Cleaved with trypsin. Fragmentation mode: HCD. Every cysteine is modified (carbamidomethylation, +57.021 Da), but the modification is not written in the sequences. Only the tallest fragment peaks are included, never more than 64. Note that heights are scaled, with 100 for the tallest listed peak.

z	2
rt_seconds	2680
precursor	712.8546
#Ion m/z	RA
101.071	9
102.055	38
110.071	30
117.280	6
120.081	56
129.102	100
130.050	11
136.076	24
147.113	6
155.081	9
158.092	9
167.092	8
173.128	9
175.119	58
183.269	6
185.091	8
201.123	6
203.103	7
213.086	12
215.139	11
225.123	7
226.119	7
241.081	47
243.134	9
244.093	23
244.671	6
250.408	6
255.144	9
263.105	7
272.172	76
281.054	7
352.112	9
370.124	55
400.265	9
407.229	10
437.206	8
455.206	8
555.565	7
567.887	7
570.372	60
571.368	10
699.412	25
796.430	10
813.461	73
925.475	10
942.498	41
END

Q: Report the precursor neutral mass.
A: The expression (m/z − 1.00728) × 2 evaluates to 1423.695 Da.

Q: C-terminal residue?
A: Arginine, written R.

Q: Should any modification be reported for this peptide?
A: Yes. To report: cyclisation to pyroglutamate on the N-terminus.

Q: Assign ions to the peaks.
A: 175.119 (y1 +R) | 272.172 (y2 +P) | 400.265 (y3 +K) | 570.372 (y5 +GL) | 699.412 (y6 +E) | 813.461 (y7 +N) | 407.229 (y7++) | 942.498 (y8 +E) | 241.081 (b2 +(pyro)-QE) | 370.124 (b3 +E) | 158.092 (y1-NH3) | 255.144 (y2-NH3) | 796.430 (y7-NH3) | 925.475 (y8-NH3) | 352.112 (b3-H2O) | 213.086 (a2) | 215.139 (EL-CO internal) | 225.123 (EL-H2O internal) | 243.134 (EL internal) | 244.093 (EN internal) | 101.071 (immonium Q) | 102.055 (immonium E)

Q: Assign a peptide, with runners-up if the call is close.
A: (pyro)-QEELENEGLKPR
Confidence: 99%

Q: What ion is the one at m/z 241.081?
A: m/z 241.081 is b2: the first 2 residues (QE), charge 1+.

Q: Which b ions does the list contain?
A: b2 and b3.

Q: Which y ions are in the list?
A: y1, y2, y3, y5, y6, y7 and y8.

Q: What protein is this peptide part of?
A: PR domain zinc finger protein 2 (PRDM2, Q13029), residues 1102 to 1113.